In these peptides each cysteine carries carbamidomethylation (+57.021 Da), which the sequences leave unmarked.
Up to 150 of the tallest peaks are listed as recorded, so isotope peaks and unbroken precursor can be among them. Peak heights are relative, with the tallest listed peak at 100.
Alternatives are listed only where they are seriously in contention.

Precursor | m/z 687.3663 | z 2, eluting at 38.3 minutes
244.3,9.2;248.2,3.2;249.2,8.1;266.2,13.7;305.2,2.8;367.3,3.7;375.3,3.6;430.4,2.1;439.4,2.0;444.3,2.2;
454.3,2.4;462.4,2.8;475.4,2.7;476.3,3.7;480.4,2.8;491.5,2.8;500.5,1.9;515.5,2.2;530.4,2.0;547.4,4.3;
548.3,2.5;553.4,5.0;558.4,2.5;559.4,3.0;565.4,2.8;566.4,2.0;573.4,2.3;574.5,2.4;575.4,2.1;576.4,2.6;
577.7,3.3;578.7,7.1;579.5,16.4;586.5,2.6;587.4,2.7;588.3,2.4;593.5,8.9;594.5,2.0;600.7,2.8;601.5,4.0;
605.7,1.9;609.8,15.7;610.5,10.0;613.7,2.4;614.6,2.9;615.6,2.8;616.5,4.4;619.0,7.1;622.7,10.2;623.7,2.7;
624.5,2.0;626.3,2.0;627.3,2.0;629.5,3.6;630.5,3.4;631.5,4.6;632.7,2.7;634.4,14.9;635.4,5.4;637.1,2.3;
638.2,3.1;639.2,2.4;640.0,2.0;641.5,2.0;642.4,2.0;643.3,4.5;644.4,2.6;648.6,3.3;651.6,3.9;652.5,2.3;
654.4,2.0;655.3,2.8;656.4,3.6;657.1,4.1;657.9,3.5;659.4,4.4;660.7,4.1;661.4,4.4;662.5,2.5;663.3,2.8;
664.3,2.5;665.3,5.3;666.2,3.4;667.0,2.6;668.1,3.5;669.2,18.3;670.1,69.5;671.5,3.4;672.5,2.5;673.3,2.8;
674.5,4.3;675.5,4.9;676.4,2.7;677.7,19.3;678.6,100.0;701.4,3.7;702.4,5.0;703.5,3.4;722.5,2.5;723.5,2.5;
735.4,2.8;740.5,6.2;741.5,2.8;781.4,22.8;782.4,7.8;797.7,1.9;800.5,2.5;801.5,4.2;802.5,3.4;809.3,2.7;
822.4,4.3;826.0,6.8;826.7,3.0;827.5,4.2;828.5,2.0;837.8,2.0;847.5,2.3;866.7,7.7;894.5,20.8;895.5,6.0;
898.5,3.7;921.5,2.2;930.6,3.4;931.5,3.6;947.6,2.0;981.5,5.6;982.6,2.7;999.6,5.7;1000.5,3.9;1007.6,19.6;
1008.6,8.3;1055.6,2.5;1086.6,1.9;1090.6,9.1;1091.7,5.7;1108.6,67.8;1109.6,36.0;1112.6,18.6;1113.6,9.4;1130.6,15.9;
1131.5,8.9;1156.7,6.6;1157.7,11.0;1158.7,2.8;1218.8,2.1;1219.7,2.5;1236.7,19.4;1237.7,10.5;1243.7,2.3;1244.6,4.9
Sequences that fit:
#1 HQTLLFSATMPK - 99%
Elemental formula: C62H100N16O17S | Monoisotopic mass: 1372.7173 Da | Precursor error: +0.5 ppm | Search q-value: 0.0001 | From protein: RNA helicase (CHLRE_03g158750v5, A0A2K3DW82) | Residues: 302-313 | Protein's organism: Chlamydomonas reinhardtii | Precursor neutral mass: 1372.718 Da | Residues the ladder does not order: P11-K12
Interpreted peaks: y2 (244.3), b2-18 (248.2), b2-17 (249.2), b2 (266.2), b3 (367.3), b4-18 (462.4), y4 (476.3), b4 (480.4), y5 (547.4), a5 (565.4), b5-17 (576.4), b5 (593.5), b5 isotope (594.5), y11-18^2 (609.8), y6 (634.4), y6 isotope (635.4), precursor-18^2 (678.6), b6-18 (722.5), b6 (740.5), b6 isotope (741.5), y7 (781.4), y7 isotope (782.4), b7 (827.5), b7 isotope (828.5), y8 (894.5), y8 isotope (895.5), b8 (898.5), b9-18 (981.5), b9 (999.6), b9 isotope (1000.5), y9 (1007.6), y9 isotope (1008.6), y10-18 (1090.6), y10-18 isotope (1091.7), y10 (1108.6), y10 isotope (1109.6), b10-18 (1112.6), b10 (1130.6), b10 isotope (1131.5), y11-17 (1219.7), y11 (1236.7), y11 isotope (1237.7)

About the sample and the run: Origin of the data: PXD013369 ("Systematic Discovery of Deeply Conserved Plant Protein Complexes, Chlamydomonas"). organism=Chlamydomonas reinhardtii. Conditions of this sample: run type: fraction series; material: whole cells; fraction: 50. The digestion used trypsin. Spectra were acquired by CID fragmentation. The fragment scans are low resolution (about ±0.5 m/z).